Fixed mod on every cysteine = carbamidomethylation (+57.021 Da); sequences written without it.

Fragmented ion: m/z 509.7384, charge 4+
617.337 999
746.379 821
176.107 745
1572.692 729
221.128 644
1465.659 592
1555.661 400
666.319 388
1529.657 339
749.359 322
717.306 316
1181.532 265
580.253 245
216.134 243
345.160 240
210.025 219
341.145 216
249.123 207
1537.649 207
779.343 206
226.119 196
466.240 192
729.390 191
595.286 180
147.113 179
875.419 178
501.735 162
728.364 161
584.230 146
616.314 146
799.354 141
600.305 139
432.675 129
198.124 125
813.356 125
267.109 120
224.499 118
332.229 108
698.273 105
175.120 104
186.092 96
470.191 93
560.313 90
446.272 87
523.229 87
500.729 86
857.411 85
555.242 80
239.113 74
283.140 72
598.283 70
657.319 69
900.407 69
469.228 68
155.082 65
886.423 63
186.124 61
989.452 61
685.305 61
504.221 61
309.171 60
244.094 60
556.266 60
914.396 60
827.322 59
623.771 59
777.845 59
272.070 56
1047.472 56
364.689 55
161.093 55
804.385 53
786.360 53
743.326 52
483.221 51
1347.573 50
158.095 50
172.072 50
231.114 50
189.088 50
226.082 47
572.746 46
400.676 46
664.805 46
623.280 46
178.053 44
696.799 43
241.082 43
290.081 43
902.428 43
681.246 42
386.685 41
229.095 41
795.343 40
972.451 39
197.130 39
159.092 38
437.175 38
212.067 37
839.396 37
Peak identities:
ion	m/z
y1 +K	147.11
y3 +GK	332.23
y4 +N	446.27
y5 +N	560.31
y6 +G	617.34
y6²⁺	309.17
y7 +E	746.38
y8 +E	875.42
y9 +N	989.45
y12 +DEN	1347.57
y14 +PQ	1572.69
b2 +FT	249.12
b7	804.39
b9 +EN	1047.47
y6-NH3	600.31
y7-H2O	728.36
y7-H2O²⁺	364.69
y8-H2O	857.41
y14-NH3	1555.66
y14-H2O²⁺	777.85
b2-H2O	231.11
b10-NH3²⁺	572.75
a2	221.13
internal-PQD	341.15
internal-PQDE	470.19
internal-PQDEN	584.23
internal-PQDENN	698.27
Peptide matches:
  FTSKPQDENNEEGNNGKK, 0.99
Modifications: none | Bond coverage: 12 of 17 | Protein match: Proteasome-interacting protein CIC1 (CIC1, P38779) | Organism: Saccharomyces cerevisiae | Stretches of unproven order: F1-T2, S3-K4, P5-Q6, E8-N9, G16-K17

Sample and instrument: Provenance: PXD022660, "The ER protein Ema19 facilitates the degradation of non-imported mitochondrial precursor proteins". Species listed for the study: Chlamydomonas reinhardtii and Saccharomyces cerevisiae. The sample: material: cell lysate; medium: full medium with 2% glucose; extract: GFP-Trap co-immunoprecipitation, on-bead tryptic digest. Protein digestion was performed with trypsin. For these measurements the instrument was Q Exactive HF. Where isotope peaks gave a fragment's charge, it was converted to its singly charged m/z.